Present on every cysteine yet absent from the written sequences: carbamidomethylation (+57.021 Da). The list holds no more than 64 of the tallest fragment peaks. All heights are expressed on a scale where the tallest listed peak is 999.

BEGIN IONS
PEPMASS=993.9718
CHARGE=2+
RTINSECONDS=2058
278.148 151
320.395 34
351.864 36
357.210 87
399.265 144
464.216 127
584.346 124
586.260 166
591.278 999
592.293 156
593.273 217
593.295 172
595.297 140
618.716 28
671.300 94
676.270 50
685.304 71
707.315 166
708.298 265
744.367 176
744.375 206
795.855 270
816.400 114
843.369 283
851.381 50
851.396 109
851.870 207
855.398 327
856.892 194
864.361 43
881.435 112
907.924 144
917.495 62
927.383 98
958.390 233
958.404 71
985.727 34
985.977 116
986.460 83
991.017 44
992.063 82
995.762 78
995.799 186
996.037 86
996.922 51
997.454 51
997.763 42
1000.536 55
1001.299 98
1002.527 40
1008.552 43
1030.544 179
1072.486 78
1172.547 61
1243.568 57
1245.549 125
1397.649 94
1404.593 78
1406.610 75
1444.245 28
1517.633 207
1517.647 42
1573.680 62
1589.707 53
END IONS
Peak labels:
- y2+, 278.148
- y5+, 591.278
- y7+, 843.369
- y8+, 958.390
- y10+, 1172.547
- y11+, 1243.568
- y13+, 1517.633
- y15++, 851.381
- y16++, 907.924
- b4+, 399.265
- b6+, 584.346
- b7+, 744.367
- b16++, 855.398
Assignment: TAIIANCATIDHDPSEMK (confidence 99%)
PTMs: only the fixed ones | Calculated mass: 1985.9187 Da | Mass error: +5.2 ppm | Bond coverage: 11 of 17 | Organism: Candidatus Lokiarchaeum

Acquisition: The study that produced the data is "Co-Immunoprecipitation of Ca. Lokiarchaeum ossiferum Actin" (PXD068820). Sample organism: Candidatus Lokiarchaeum ossiferum. The sample: material: formaldehyde-crosslinked cell lysate; treatment: IgG beads (control); extract: immunoprecipitation, on-bead digest. Peptides were produced with trypsin as the protease. The mass spectrometer was timsTOF HT.